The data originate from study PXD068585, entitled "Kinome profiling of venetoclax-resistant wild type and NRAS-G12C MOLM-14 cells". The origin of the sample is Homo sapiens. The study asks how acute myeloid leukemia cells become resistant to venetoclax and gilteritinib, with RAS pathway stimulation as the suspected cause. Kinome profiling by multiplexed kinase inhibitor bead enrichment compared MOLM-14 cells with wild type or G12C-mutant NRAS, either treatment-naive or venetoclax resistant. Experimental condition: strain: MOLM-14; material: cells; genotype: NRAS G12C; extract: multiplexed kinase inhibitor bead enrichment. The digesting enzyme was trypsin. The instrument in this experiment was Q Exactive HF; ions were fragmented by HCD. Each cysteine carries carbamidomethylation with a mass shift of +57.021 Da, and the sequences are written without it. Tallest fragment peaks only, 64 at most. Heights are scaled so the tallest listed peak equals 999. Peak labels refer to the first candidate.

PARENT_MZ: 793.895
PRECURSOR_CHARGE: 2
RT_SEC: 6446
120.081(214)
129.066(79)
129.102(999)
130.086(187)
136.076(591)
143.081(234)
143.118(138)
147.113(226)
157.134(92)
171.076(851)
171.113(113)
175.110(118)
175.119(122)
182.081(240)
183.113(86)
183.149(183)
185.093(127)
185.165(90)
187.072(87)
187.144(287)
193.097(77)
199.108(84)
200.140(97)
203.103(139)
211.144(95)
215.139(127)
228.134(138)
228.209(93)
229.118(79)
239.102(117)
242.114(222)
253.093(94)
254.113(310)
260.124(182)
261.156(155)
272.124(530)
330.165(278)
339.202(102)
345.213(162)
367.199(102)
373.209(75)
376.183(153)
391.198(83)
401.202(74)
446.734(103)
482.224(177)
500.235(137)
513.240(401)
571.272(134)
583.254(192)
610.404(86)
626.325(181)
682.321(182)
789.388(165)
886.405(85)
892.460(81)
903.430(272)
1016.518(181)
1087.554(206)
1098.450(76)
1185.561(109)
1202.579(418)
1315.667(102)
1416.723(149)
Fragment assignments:
y1+ +K	147.113
y2+ +N	261.156
y3+ +D	376.183
y4+ +H	513.240
y5+ +L	626.325
y6+ +Y	789.388
y7+ +N	903.430
y8+ +L	1016.518
y9+ +A	1087.554
y10+ +D	1202.579
y11+ +L	1315.667
y12+ +T	1416.723
b1+ +[+42.0106]-Q	171.076
b2+ +T	272.124
b4+ +LD	500.235
b5+ +A	571.272
y1-H2O+	129.102
y1-NH3+	130.086
y7-NH3+	886.405
y10-NH3+	1185.561
b2-H2O+	254.113
b3-H2O+	367.199
b4-H2O+	482.224
a1+	143.081
internal-DA	187.072
internal-TL-CO	187.144
internal-LN-CO	200.140
internal-TL	215.139
internal-LN	228.134
internal-LD	229.118
internal-HD	253.093
internal-TLD	330.165
internal-LNY	391.198
internal-TLDA	401.202
Y immonium	136.076
Top candidate: [+42.0106]-QTLDALNYLHDNK
Certainty: 90%
Close rivals: -
Formula: C69H107N19O24; Matched intensity: 70%; Cleavages seen: 12 of 12; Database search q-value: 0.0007